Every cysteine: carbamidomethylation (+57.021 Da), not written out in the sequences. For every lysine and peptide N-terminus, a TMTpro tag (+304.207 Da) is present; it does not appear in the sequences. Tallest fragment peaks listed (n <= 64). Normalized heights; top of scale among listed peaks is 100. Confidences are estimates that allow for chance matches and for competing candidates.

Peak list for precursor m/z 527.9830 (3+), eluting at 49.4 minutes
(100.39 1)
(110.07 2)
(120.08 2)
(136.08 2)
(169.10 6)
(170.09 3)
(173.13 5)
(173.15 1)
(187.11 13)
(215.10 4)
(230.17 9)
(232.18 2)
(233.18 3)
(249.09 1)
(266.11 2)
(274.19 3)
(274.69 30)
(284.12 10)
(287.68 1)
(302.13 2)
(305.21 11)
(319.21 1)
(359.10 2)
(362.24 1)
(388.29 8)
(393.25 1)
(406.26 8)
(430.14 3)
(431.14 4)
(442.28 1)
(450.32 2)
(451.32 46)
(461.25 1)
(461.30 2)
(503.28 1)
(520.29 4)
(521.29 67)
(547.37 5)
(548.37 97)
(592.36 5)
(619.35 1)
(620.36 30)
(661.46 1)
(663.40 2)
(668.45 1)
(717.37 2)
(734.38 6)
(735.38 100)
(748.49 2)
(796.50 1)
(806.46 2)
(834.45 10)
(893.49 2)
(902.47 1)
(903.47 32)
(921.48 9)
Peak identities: 451.32 y1 +K; 548.37 y2 +P; 274.69 y2 2+; 661.46 y3 +L; 748.49 y4 +S; 406.26 b1 +T; 521.29 b2 +D; 620.36 b3 +V; 735.38 b4 +D; 834.45 b5 +V; 921.48 b6 +S; 503.28 b2-H2O; 717.37 b4-H2O; 903.47 b6-H2O; 592.36 a3; 806.46 a5; 893.49 a6; 169.10 int(VS-H2O); 187.11 int(VS); 215.10 int(DV); 284.12 int(DVS-H2O); 302.13 int(DVS); 305.21 cleaved tag
Sequence: TDVDVSLPK
P(correct): 99%
PTMs: only the fixed ones
Theoretical neutral mass: 1580.9271 Da
Precursor error: +0.1 ppm
Explained intensity: 85%
Backbone bonds with an ion: 8 of 8
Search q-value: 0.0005
From protein: Neuroblast differentiation-associated protein AHNAK (AHNAK, Q09666)
Precursor neutral mass: 1580.927 Da

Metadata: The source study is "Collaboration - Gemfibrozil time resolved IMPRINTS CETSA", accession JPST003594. Organism of origin: Homo sapiens. Recorded for this sample: strain: PC3; fraction: 8. Cleaved with trypsin. Measured on Q Exactive (HCD).